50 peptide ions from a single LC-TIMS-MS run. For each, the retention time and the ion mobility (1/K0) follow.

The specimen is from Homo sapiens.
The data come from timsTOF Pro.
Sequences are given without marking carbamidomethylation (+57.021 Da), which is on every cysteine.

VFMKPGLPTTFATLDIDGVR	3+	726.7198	83.6	0.912
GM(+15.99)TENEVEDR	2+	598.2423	16.0	0.890
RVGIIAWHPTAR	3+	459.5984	38.1	0.806
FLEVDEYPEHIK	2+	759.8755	52.2	1.041
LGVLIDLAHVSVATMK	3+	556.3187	81.6	0.840
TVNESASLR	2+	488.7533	20.7	0.807
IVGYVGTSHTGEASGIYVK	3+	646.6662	44.8	0.938
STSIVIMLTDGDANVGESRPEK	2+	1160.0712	65.7	1.342
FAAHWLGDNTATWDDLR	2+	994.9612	70.8	1.194
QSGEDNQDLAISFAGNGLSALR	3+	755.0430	80.0	1.032
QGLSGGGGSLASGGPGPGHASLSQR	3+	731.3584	37.2	0.903
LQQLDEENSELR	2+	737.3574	39.2	0.996
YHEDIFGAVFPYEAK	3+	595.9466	73.7	0.856
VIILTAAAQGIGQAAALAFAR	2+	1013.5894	103.9	1.207
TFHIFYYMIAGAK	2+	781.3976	75.5	1.042
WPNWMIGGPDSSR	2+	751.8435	72.7	1.005
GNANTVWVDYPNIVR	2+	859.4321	68.6	1.089
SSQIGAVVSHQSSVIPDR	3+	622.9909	45.1	0.851
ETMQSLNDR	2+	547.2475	23.5	0.870
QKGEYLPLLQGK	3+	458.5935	48.8	0.767
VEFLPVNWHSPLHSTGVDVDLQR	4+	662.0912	76.7	0.860
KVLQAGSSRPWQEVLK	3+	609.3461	44.3	0.902
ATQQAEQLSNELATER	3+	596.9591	44.7	0.862
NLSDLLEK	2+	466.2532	52.8	0.820
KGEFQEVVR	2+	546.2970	26.1	0.899
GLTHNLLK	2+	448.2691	26.0	0.836
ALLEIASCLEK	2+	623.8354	67.2	0.943
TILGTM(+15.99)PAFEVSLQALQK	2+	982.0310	84.5	1.188
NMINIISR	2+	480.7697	50.2	0.840
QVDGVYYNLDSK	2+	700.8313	45.9	0.972
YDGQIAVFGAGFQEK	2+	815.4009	66.2	1.069
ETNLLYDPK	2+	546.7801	41.9	0.892
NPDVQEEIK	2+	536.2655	29.0	0.862
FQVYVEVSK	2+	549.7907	49.9	0.906
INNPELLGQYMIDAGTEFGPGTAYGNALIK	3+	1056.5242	101.2	1.061
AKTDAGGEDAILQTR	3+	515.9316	32.3	0.783
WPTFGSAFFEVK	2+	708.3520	89.1	0.977
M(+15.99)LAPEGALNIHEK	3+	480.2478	40.1	0.830
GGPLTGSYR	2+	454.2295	26.5	0.812
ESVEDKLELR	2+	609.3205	39.7	0.937
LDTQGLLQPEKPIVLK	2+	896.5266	64.0	1.165
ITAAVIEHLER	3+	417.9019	46.7	0.782
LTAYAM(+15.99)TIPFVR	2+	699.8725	67.3	0.972
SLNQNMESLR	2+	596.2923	36.0	0.906
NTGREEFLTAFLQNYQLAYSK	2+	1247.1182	87.7	1.307
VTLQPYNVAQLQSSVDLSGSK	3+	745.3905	73.8	1.001
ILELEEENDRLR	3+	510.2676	45.8	0.817
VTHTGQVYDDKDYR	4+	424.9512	20.7	0.764
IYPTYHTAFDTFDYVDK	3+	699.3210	69.7	0.890
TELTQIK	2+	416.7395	26.7	0.765